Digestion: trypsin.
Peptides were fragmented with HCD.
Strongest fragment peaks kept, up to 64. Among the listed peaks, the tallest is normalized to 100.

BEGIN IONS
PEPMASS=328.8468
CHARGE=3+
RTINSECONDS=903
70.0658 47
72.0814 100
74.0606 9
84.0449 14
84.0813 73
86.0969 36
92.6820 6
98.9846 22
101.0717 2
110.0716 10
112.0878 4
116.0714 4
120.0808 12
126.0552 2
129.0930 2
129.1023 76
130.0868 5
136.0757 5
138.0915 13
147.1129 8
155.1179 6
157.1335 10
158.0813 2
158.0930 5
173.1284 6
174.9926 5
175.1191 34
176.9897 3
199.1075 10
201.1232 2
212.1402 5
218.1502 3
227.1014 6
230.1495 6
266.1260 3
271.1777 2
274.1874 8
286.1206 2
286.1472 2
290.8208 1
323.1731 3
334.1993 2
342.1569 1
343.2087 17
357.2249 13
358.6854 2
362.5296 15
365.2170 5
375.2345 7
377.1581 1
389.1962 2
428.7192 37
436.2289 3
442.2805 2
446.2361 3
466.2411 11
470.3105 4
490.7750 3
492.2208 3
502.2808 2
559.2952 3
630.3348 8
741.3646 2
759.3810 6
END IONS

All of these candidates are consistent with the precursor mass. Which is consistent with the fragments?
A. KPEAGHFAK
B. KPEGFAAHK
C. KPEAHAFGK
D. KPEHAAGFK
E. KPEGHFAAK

The answer is A.

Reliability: very high, 99%
Peak annotations: imm P 70.0658, y1^2 74.0606, imm E-H2O 84.0449, imm K-NH3 84.0813, imm H 110.0716, imm F 120.0808, y1-H2O 129.1023, y1-NH3 130.0868, y1 147.1129, y2-NH3 201.1232, y2 218.1502, int. AGH 266.1260, y8^3 286.1472, prec-NH3^3 323.1731, int. GHF 342.1569, y3 365.2170, y8^2 428.7192, int. PEAGH 492.2208, y4 502.2808, y5 559.2952, y6 630.3348, y7-H2O 741.3646, y7 759.3810